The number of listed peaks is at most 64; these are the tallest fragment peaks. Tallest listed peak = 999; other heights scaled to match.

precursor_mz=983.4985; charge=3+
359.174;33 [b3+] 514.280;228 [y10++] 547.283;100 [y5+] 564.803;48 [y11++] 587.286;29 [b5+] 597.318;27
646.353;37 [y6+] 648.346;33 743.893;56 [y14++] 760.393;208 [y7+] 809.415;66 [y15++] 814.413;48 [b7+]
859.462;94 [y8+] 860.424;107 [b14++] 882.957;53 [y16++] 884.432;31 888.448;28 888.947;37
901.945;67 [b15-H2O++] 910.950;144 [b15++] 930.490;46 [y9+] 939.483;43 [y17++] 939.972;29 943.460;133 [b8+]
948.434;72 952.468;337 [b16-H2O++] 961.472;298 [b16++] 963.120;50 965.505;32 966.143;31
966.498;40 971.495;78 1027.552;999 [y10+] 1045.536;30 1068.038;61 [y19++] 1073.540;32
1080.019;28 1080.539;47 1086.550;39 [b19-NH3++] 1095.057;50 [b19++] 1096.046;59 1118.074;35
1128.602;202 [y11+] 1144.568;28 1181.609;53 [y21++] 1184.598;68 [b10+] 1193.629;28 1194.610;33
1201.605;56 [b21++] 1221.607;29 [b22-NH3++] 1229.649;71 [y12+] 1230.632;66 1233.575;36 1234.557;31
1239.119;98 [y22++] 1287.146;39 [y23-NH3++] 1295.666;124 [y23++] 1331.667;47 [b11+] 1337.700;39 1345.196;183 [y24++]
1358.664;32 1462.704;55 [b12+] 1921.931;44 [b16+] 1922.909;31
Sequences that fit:
1. MQVLDQVEQLFMKETTPAVNVGDTVR - 0.99
Modified residues: none; Elemental formula: C127H210N34O42S2; Matched intensity: 81%; Bond coverage: 18 of 25; Measured neutral mass: 2947.474 Da; Order taken from the database: M1-Q2, Q6-V7, K13-E14, G22-R26

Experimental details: The sample: organism: acid mine drainage microbial community; material: biofilm; time: time point 0; setting: laboratory bioreactor, 40 °C, aerobic. Proteolysis: trypsin. The instrument in this experiment was LTQ Orbitrap Velos; ions were fragmented by CID.